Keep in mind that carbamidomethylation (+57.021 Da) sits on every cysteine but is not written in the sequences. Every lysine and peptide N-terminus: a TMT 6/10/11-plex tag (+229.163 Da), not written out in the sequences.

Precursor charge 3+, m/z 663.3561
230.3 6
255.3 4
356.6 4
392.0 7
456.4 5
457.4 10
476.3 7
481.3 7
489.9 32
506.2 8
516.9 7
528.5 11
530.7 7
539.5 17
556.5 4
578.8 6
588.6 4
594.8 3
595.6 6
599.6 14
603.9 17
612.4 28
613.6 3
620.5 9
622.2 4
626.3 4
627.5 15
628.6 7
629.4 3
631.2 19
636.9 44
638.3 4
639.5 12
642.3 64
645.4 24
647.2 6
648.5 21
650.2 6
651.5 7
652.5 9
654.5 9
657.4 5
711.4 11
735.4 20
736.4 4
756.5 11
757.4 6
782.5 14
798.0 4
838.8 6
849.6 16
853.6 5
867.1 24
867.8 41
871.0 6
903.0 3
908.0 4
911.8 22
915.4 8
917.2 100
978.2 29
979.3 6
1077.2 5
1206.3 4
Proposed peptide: MDSTANEVEAVKVH, probability 99%
Modified residues: only the fixed ones; Formula: C79[13C]8H144N20[15N]2O28S; Calculated mass: 1987.0450 Da; Error: +0.7 ppm; Share of listed intensity explained: 39%; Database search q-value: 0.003; From protein: Protein disulfide-isomerase (P4HB, P07237); Location: 425-438; Species: Homo sapiens; Precursor neutral mass: 1987.046 Da; Order taken from the database: M1-D2, S3-A5, N6-E7
Annotated peaks:
y3	612.4
y4	711.4
y5	782.5
y6²⁺	456.4
y9²⁺	627.5
b2	476.3
b5	735.4
b7²⁺	489.9
b8²⁺	539.5
b9²⁺	603.9
b10²⁺	639.5
b12²⁺	867.8
b13²⁺	917.2
b9-H2O²⁺	594.8
b5 13C	736.4

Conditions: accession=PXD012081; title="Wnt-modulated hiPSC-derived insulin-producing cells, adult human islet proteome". Sample source (organism): Homo sapiens. Conditions of this sample: run type: fraction series; material: hiPSC-derived pancreatic endocrine cells and adult pancreatic islets (mixed in TMT pool); extract: basic pH reversed-phase peptide fraction. Cleaved with trypsin. Data were collected with CID fragmentation on Orbitrap Fusion. MS2 resolution: low (0.5 m/z tolerance).